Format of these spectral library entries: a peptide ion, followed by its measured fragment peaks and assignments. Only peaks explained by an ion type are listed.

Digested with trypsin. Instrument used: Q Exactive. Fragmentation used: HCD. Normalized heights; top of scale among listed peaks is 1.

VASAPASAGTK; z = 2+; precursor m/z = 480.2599
70.07|0.02 "imm. P"
72.08|0.85 "imm. V"
129.10|0.04 "y1-H2O"
131.08|0.03 "AS-CO internal"
141.06|0.02 "AS-H2O internal"
143.12|0.72 "a2"
147.11|0.04 "y1"
159.08|0.09 "AS internal"
171.11|0.74 "b2"
240.13|0.23 "b3-H2O"
258.14|0.17 "b3"
305.18|0.03 "y3"
311.17|0.15 "b4-H2O"
316.17|0.51 "y7++"
386.20|0.03 "y9-H2O++"
421.72|0.03 "y10-H2O++"
463.25|0.08 "y5"
471.26|0.02 "p-H2O++"
534.28|0.02 "y6"
613.32|0.06 "y7-H2O"
631.34|1.00 "y7"
702.38|0.13 "y8"
789.40|0.80 "y9"
842.43|0.03 "y10-H2O"
860.44|0.20 "y10"
Estimated probability: 99%

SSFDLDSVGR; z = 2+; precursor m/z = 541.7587
86.10|0.87 "imm. L/I"
120.08|1.00 "imm. F"
147.08|0.27 "a2"
175.07|0.29 "b2"
175.12|0.18 "y1"
201.12|0.09 "DL-CO internal"
207.11|0.19 "SF-CO internal"
229.12|0.08 "DL internal"
232.14|0.15 "y2"
235.11|0.16 "SF internal"
263.10|0.21 "FD internal"
304.13|0.17 "b3-H2O"
350.13|0.07 "SFD internal"
418.24|0.28 "y4"
437.17|0.11 "b4"
533.26|0.52 "y5"
646.35|0.45 "y6"
761.37|0.58 "y7"
908.44|0.30 "y8"
Estimated probability: 99%